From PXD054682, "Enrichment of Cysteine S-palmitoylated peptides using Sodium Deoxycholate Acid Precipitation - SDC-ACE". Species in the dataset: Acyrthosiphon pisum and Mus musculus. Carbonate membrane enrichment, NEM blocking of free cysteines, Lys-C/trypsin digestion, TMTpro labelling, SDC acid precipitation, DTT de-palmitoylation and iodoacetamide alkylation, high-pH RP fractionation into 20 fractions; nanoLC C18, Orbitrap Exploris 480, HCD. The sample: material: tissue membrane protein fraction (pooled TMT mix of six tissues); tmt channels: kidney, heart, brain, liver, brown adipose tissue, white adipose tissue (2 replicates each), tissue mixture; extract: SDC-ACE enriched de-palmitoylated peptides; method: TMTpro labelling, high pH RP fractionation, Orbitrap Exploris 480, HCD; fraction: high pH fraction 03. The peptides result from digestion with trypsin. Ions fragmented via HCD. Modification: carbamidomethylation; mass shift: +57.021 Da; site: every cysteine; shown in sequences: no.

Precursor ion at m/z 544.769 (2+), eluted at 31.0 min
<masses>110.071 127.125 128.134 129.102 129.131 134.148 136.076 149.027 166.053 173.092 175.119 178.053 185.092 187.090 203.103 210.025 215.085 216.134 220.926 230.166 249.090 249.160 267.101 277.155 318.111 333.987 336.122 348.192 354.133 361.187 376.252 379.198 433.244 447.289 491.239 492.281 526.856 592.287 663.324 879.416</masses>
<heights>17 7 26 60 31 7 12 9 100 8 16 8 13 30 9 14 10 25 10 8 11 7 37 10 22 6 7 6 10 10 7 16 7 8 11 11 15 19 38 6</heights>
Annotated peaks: {"y1": 166.053, "y2": 267.101, "y3": 354.133, "b2": 216.134, "b3": 379.198, "b4": 492.281, "y2-CH4SO": 203.103, "y2-H2O": 249.090, "y3-H2O": 336.122, "b3-H2O": 361.187, "int(YLA)": 348.192, "Imm-Y": 136.076}
Interpretation: SKYLATASTM(ox)
ID confidence: high, 99%
Lower-ranked matches: none close
Chemical formula: C46H77N11O17S; Intensity explained: 37%; Bonds covered: 6 of 9; Organism: Mus musculus; Specificity: one end was not made by the enzyme; Residues the ladder does not order: S1-K2, A5-A7